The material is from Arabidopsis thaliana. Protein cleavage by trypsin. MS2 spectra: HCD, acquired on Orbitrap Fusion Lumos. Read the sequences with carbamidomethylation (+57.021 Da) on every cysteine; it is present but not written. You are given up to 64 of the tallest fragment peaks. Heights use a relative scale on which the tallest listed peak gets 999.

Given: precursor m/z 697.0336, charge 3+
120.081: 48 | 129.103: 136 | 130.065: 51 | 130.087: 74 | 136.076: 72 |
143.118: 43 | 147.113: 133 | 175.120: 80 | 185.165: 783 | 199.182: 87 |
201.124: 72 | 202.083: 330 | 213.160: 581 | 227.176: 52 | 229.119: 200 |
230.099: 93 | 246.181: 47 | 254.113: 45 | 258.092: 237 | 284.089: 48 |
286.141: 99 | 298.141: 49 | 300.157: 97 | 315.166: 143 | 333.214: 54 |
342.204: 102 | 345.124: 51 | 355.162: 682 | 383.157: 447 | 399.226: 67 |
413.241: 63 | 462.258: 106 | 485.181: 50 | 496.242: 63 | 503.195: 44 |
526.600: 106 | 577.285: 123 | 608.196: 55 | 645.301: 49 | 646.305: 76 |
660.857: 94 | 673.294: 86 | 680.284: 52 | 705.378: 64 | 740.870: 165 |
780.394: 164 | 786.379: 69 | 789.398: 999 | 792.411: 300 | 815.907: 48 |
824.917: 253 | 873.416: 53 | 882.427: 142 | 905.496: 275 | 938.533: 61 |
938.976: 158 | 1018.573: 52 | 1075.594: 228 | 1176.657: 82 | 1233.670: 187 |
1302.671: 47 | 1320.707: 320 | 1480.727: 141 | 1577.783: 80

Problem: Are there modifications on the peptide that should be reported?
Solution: No, none.

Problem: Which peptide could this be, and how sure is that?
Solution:
1. VLLDAPCSGTGIISKDESVK 99%

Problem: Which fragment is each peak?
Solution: 147.113 y1, 246.181 y2, 333.214 y3, 462.258 y4, 577.285 y5, 705.378 y6, 792.411 y7, 905.496 y8, 1018.573 y9, 1075.594 y10, 1176.657 y11, 1233.670 y12, 1320.707 y13, 660.857 y13++, 1480.727 y14, 740.870 y14++, 1577.783 y15, 789.398 y15++, 824.917 y16++, 882.427 y17++, 938.976 y18++, 213.160 b2, 129.103 y1-H2O, 130.087 y1-NH3, 780.394 y15-H2O++, 815.907 y16-H2O++, 873.416 y17-H2O++, 185.165 a2, 199.182 internal-LL-CO, 201.124 internal-IS, 227.176 internal-LL, 229.119 internal-LD, 258.092 internal-PC, 300.157 internal-LDA, 342.204 internal-LLD, 345.124 internal-PCS, 413.241 internal-LLDA, 503.195 internal-PCSGT

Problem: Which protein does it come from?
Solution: 25S rRNA (cytosine-C(5))-methyltransferase NOP2A (NOP2A, Q9FG73), residues 434 to 453; it is shared, with other genes numbering 2.

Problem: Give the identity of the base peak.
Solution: That peak, m/z 789.398, is y15++: the last 15 residues (PCSGTGIISKDESVK), charge 2+.

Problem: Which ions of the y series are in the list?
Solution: y1, y2, y3, y4, y5, y6, y7, y8, y9, y10, y11, y12, y13, y14, y15, y16, y17 and y18.